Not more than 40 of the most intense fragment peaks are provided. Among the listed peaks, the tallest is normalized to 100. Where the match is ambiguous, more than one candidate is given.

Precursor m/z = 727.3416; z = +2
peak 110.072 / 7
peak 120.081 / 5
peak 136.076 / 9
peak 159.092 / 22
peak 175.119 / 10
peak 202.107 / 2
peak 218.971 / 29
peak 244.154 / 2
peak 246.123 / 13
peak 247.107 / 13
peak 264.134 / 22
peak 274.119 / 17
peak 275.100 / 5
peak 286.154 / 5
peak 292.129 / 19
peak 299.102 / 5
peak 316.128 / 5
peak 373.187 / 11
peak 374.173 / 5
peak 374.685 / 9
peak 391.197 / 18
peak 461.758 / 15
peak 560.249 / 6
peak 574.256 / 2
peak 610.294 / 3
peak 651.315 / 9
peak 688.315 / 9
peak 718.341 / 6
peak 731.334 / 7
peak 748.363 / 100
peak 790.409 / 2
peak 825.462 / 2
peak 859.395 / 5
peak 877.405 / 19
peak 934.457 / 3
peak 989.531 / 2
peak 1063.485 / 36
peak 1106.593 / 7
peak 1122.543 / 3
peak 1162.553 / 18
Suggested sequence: QYVWEPPSYER
Posterior probability: 99%
Alternative assignments: none
PTMs: none; Monoisotopic mass: 1452.6674 Da; Precursor mass error: +0.9 ppm; Matched intensity: 76%; Bonds covered: 6 of 10; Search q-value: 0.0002; Residues whose order the peaks leave open: Q1-Y2, P7-E10
Fragment annotation:
peak 110.072 / 7 <unassigned>
peak 120.081 / 5 <unassigned>
peak 136.076 / 9 <Y immonium>
peak 159.092 / 22 <W immonium>
peak 175.119 / 10 <y1>
peak 202.107 / 2 <unassigned>
peak 218.971 / 29 <unassigned>
peak 244.154 / 2 <unassigned>
peak 246.123 / 13 <unassigned>
peak 247.107 / 13 <unassigned>
peak 264.134 / 22 <a2>
peak 274.119 / 17 <b2-18>
peak 275.100 / 5 <b2-17>
peak 286.154 / 5 <y2-18>
peak 292.129 / 19 <b2>
peak 299.102 / 5 <unassigned>
peak 316.128 / 5 <int WE>
peak 373.187 / 11 <b3-18>
peak 374.173 / 5 <b3-17>
peak 374.685 / 9 <y6^2+>
peak 391.197 / 18 <b3>
peak 461.758 / 15 <unassigned>
peak 560.249 / 6 <b4-17>
peak 574.256 / 2 <unassigned>
peak 610.294 / 3 <unassigned>
peak 651.315 / 9 <y5>
peak 688.315 / 9 <b5-18>
peak 718.341 / 6 <parent-18^2+>
peak 731.334 / 7 <y6-17>
peak 748.363 / 100 <y6>
peak 790.409 / 2 <unassigned>
peak 825.462 / 2 <unassigned>
peak 859.395 / 5 <y7-18>
peak 877.405 / 19 <y7>
peak 934.457 / 3 <unassigned>
peak 989.531 / 2 <unassigned>
peak 1063.485 / 36 <y8>
peak 1106.593 / 7 <unassigned>
peak 1122.543 / 3 <unassigned>
peak 1162.553 / 18 <y9>

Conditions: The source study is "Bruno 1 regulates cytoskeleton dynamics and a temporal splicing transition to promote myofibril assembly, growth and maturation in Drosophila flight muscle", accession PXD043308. The material is from Drosophila melanogaster. Sample details: material: flight muscle. Digestion was done with trypsin. Instrument: Q Exactive HF, HCD.